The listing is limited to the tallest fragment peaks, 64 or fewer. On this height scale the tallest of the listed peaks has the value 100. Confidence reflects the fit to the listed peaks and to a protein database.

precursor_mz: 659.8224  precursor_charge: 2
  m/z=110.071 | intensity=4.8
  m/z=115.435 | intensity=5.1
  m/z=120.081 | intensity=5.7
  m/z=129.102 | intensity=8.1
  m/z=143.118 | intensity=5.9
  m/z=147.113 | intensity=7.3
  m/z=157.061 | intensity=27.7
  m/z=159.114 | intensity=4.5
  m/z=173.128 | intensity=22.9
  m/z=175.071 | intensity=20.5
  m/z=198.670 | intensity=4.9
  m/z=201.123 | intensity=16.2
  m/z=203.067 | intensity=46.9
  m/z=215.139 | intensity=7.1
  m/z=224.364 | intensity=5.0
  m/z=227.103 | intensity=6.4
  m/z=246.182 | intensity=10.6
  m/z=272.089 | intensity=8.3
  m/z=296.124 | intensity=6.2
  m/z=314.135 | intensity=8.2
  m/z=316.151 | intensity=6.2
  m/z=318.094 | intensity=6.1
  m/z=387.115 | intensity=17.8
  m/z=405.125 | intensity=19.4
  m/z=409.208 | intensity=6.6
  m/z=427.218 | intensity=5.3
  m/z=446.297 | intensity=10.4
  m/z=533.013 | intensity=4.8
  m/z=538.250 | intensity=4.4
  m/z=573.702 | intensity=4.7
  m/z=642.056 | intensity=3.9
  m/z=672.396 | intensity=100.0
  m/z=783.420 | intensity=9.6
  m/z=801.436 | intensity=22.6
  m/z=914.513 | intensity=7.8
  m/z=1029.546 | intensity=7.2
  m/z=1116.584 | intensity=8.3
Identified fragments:
129.102: y1-18
147.113: y1
173.128: int SI-28
175.071: a2
201.123: int SI
203.067: b2
227.103: int EP
246.182: y2
272.089: b3-18
296.124: int PES-18
314.135: int PES
316.151: int SDL
318.094: int DSD
387.115: b4-18
405.125: b4
427.218: int PESI
446.297: y4
672.396: y6
783.420: y7-18
801.436: y7
914.513: y8
1029.546: y9
1116.584: y10
Best match: SDSDLEPESIVK
Assignment confidence: confident
Formula: C55H91N13O24 | Precursor error: +0.2 ppm | Matched intensity: 80% | Backbone bonds with an ion: 8 of 11 | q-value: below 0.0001 | Measured neutral mass: 1317.630 Da | Order taken from the database: S1-D2, P7-E8, S9-I10

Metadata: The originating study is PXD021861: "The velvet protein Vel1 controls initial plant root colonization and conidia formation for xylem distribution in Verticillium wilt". Sample organism: Verticillium dahliae JR2. Sample details: strain: JR2; material: mycelium; medium: potato dextrose medium; time: 72 h growth; extract: GFP-Trap affinity pull-down. Peptides were produced with trypsin as the protease. The instrument was Q Exactive HF. Fragments with a clear isotope pattern were recalculated as singly charged ions.